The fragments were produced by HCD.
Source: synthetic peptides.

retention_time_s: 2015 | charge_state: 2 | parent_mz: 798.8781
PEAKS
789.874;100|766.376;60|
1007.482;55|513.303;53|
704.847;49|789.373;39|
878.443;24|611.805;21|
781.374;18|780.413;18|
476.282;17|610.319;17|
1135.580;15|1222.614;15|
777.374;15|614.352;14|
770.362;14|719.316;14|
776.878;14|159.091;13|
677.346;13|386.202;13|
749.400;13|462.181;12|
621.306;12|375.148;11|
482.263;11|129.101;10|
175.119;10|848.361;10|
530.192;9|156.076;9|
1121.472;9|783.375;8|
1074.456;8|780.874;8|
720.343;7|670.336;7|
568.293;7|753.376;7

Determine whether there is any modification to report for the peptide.
The answer is yes: carbamidomethylation on C8.

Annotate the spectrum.
ion	m/z
y1	175.119
y4	476.282
y6	749.400
y7	878.443
y8	1007.482
y9	1135.580
y9^2+	568.293
y10	1222.614
y10^2+	611.805
y11^2+	704.847
y12^2+	770.362
b3	375.148
b4	462.181
b6	719.316
b7	848.361
b9	1121.472
p-H2O^2+	789.874
immonium W	159.091

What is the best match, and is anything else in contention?
GMWSKEEC(+57.02)ISLTR (very high)

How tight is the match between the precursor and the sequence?
Referenced to the computed m/z of 798.8791, the error is -1.2 ppm.